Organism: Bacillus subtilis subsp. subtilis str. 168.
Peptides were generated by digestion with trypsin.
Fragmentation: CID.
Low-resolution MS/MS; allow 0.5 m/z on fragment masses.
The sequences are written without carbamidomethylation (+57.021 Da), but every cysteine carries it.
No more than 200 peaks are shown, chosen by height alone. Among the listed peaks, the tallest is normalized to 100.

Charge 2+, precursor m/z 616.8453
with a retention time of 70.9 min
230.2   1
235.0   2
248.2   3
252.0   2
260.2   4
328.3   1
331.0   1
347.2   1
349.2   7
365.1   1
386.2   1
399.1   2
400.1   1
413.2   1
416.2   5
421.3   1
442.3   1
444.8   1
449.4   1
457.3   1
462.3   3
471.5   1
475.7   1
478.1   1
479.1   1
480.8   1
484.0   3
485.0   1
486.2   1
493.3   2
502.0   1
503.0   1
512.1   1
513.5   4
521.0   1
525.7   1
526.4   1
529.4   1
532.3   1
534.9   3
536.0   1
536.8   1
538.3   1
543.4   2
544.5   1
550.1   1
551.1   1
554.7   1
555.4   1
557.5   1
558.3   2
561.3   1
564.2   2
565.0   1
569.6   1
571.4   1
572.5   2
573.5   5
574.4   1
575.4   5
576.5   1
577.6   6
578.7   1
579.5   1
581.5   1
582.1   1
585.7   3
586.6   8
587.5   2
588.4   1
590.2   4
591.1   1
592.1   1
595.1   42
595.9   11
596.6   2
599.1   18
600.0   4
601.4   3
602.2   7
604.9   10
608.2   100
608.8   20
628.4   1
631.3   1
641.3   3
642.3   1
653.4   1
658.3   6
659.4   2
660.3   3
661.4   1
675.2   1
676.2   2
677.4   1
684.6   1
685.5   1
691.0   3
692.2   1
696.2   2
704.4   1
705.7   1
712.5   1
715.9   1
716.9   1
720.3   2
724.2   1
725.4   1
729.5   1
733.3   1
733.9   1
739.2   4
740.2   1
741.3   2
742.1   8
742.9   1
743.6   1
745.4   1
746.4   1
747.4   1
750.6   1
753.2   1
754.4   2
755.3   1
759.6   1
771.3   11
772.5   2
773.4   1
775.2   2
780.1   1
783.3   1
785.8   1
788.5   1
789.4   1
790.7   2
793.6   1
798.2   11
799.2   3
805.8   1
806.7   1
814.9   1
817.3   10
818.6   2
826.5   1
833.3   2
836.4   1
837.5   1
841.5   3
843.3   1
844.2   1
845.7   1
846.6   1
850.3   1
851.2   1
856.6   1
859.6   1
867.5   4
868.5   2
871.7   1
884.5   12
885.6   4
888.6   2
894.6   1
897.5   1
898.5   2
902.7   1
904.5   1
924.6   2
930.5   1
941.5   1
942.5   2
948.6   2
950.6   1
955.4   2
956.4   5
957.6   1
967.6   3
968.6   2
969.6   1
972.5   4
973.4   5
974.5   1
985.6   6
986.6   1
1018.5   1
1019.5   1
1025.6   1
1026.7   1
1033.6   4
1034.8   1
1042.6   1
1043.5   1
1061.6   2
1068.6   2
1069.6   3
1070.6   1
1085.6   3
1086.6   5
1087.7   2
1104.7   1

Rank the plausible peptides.
(+43.01)-RTDIELITTK [highly likely]

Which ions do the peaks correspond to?
608.2 precursor-H2O++; 608.8 precursor-NH3++; 884.5 b7+; 771.3 b6+; 817.3 y7+; 349.2 y3+; 658.3 b5+; 985.6 b8+; 416.2 b3+; 575.4 y5+; 1086.6 b9+; 867.5 b7-NH3+; 885.6 b7+ isotope; 1033.6 y9+; 1069.6 b9-NH3+; 248.2 y2+; 462.3 y4+; 641.3 b5-NH3+; 772.5 b6+ isotope; 754.4 b6-NH3+; 659.4 b5+ isotope; 1087.7 b9+ isotope; 868.5 b7-NH3+ isotope; 986.6 b8+ isotope; 642.3 b5-NH3+ isotope; 1070.6 b9-NH3+ isotope; 576.5 y5+ isotope; 755.3 b6-NH3+ isotope; 1034.8 y9+ isotope

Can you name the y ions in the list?
y2, y3, y4, y5, y7 and y9.

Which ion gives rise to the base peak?
That peak, m/z 608.2, is precursor-H2O++: the whole peptide after loss of water.

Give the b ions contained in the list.
b3, b5, b6, b7, b8 and b9.